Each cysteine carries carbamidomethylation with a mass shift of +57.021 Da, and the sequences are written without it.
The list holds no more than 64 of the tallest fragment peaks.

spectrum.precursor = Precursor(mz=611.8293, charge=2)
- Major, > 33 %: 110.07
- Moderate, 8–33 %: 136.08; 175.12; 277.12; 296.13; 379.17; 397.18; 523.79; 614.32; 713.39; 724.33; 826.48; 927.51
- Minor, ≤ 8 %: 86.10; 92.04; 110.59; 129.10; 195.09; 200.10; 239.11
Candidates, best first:
1. SAHTLVGPTPSR | 0.90
Modified residues: none
Molecular formula: C52H87N17O17
Explained intensity: 71%
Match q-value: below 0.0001
Protein: Isoform 3 of Treacle protein (TCOF1, Q13428-3)
Species: Homo sapiens
Precursor neutral mass: 1221.644 Da
Residues the ladder does not order: S1-H3, G7-S11
Peak annotations: immonium H = 110.07, y6 = 614.32, y1 = 175.12, y7 = 713.39, b3 = 296.13, y9 = 927.51, y8 = 826.48, b4 = 397.18, y10-H2O^2 = 523.79, b4-H2O = 379.17, immonium L/I = 86.10, int HT = 239.11

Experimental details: Biological source: Homo sapiens. Experimental condition: strain: Flp-In T-REx HEK293; material: cell lysate; genotype: stable expression of EGFP-CALCOCO1; treatment: bait: EGFP-CALCOCO1; extract: GFP immunoprecipitate. Proteolysis: trypsin. Instrument and fragmentation method: Q Exactive, HCD.